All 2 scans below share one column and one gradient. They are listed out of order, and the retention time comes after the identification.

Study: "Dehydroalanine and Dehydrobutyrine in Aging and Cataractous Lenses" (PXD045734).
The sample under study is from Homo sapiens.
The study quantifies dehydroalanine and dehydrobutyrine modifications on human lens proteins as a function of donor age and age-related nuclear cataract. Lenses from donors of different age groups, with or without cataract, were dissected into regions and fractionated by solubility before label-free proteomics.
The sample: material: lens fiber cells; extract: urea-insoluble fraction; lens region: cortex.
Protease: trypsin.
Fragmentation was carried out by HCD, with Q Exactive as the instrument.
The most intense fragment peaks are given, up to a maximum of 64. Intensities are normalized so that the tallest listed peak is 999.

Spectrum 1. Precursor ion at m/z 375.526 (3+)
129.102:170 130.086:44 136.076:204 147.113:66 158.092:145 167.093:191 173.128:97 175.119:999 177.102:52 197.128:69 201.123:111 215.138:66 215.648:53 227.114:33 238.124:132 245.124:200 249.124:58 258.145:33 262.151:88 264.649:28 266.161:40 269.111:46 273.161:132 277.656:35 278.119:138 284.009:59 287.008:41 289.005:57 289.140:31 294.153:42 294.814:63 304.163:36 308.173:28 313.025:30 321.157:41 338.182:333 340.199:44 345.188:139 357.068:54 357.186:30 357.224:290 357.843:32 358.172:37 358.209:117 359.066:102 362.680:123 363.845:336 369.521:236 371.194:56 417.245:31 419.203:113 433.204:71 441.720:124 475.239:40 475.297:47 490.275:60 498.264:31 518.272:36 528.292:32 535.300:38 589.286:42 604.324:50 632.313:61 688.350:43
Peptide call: ELH[Carbamidomethyl]VNHYR
ID confidence: 90%
Peak annotations: 136.076 -> imm(Y), 158.092 -> y1-NH3, 175.119 -> y1, 215.138 -> a2, 238.124 -> y3++, 294.814 -> y6+++, 308.173 -> internal LH[Carbamidomethyl], 321.157 -> y2-NH3, 338.182 -> y2, 369.521 -> parent-H2O+++, 419.203 -> b3-H2O, 433.204 -> y6-NH3++, 441.720 -> y6++, 475.239 -> y3, 498.264 -> y7++, 518.272 -> b4-H2O, 589.286 -> y4, 632.313 -> b5-H2O, 688.350 -> y5
Eluted at 22.8 min

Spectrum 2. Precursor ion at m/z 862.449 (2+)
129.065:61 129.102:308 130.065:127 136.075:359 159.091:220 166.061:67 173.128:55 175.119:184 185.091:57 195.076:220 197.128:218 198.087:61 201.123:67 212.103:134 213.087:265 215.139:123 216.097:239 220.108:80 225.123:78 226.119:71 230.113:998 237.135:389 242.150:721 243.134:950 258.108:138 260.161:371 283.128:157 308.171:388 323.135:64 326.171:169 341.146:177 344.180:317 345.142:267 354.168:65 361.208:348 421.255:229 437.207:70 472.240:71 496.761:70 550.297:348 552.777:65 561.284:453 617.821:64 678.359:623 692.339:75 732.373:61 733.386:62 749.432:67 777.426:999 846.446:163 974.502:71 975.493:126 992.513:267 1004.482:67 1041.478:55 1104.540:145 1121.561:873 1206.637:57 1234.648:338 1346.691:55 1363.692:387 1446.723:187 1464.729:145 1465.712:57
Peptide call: VHALEQVSQELETQL
ID confidence: 99%
Peak annotations: 198.087 -> internal SQ-H2O, 212.103 -> internal TQ-H2O, 216.097 -> internal SQ, 230.113 -> internal TQ, 237.135 -> b2, 242.150 -> y2-H2O, 243.134 -> y2-NH3, 258.108 -> internal EQ, 260.161 -> y2, 308.171 -> b3, 344.180 -> y3-NH3, 345.142 -> internal SQE, 361.208 -> y3, 421.255 -> b4, 472.240 -> y4-H2O, 496.761 -> b9++, 550.297 -> b5, 561.284 -> b10++, 617.821 -> b11++, 678.359 -> b6, 732.373 -> y6, 749.432 -> a7, 777.426 -> b7, 846.446 -> b8-H2O, 974.502 -> b9-H2O, 975.493 -> b9-NH3, 992.513 -> b9, 1104.540 -> b10-NH3, 1121.561 -> b10, 1234.648 -> b11, 1363.692 -> b12, 1446.723 -> b13-H2O, 1464.729 -> b13
Eluted at 52.8 min